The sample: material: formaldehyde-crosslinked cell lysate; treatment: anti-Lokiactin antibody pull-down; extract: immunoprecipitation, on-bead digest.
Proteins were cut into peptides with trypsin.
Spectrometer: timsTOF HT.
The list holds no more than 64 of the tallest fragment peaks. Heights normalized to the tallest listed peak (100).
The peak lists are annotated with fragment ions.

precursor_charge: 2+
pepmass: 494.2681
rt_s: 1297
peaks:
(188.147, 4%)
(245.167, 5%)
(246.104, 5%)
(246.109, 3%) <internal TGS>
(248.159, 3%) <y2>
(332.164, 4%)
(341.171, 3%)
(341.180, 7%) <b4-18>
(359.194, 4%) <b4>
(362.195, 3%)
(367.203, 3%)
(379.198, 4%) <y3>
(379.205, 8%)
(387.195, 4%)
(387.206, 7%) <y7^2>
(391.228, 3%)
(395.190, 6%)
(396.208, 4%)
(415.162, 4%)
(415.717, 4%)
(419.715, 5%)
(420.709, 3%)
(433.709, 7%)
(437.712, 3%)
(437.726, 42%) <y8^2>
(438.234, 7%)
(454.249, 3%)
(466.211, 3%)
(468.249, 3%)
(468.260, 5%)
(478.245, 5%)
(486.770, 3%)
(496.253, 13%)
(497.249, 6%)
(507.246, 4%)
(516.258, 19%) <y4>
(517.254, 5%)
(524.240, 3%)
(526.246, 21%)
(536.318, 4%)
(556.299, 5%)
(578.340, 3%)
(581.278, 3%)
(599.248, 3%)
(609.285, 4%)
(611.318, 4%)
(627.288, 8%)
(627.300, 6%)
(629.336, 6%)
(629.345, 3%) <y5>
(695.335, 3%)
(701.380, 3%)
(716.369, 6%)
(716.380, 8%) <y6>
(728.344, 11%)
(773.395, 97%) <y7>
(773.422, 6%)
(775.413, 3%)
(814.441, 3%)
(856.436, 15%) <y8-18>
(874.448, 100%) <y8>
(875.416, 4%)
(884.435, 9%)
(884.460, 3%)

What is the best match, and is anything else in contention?
ITGSLHMTK
Posterior probability: 99%

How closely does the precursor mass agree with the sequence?
The calculated m/z comes out at 494.2682, for an error of -0.3 ppm.

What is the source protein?
Adenosylhomocysteinase (ahcY, A0ABY6HV84), residues 62 to 70.

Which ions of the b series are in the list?
b4.

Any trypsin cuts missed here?
None were missed.